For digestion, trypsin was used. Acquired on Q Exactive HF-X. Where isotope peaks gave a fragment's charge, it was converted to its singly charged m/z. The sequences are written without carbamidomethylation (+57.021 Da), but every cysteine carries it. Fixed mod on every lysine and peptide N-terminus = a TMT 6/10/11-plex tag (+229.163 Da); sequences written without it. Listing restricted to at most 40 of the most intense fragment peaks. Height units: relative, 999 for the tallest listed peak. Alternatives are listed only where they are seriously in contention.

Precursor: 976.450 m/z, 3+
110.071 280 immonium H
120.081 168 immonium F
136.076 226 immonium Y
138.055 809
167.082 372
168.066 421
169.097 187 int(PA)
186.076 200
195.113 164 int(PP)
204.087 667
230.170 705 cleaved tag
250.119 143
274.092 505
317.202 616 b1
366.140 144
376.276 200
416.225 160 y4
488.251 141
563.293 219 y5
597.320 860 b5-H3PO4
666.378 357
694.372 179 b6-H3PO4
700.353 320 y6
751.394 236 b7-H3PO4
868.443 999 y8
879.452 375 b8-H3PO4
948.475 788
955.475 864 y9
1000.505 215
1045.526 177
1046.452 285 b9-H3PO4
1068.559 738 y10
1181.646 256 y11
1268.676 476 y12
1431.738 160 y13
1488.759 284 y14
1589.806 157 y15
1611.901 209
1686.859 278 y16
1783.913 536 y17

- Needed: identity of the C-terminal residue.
  Arginine (R)

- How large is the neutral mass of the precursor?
  2926.328 Da, calculated as (m/z − 1.00728) × 3.

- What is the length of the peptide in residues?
  26 residues in total.

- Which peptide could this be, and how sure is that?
  SPGGS(+79.97)PGQS(+79.97)PPTGYSILSPAHFSGPR
Confidence: 99%
Alternative assignments: none close